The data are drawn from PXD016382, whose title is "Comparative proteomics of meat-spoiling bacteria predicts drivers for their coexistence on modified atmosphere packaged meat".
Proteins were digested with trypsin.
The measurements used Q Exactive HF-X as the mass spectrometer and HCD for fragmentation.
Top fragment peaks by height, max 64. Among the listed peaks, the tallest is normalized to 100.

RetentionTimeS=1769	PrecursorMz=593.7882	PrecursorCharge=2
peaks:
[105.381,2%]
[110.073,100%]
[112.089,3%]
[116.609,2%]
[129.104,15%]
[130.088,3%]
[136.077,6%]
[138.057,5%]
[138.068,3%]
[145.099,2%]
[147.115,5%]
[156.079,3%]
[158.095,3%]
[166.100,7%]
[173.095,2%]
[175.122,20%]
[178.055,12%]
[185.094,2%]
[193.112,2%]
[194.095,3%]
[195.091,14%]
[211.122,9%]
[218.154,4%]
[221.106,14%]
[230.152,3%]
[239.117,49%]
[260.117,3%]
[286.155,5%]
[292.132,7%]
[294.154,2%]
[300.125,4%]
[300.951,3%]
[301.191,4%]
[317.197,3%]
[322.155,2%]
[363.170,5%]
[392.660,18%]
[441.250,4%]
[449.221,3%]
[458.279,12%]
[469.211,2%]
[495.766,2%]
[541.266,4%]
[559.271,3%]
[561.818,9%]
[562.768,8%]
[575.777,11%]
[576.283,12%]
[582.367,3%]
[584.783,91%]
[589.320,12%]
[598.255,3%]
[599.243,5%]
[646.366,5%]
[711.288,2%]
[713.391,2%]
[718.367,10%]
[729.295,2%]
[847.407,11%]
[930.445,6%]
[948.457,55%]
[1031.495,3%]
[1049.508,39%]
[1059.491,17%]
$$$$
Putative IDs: {"HTTEEMPSVR": 0.99}
PTMs: none
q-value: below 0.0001
Precursor neutral mass: 1185.562 Da
Order not fixed by the main ion series: P7-V9
Fragment assignments:
175.122,y1
458.279,y4
589.320,y5
718.367,y6
847.407,y7
948.457,y8
1049.508,y9
239.117,b2
469.211,b4
598.255,b5
729.295,b6
158.095,y1-NH3
441.250,y4-NH3
286.155,y5-H2O^2
930.445,y8-H2O
1031.495,y9-H2O
221.106,b2-H2O
322.155,b3-H2O
711.288,b6-H2O
211.122,a2
584.783,precursor-H2O^2
185.094,int PS
110.073,immonium H
112.089,immonium R-NH3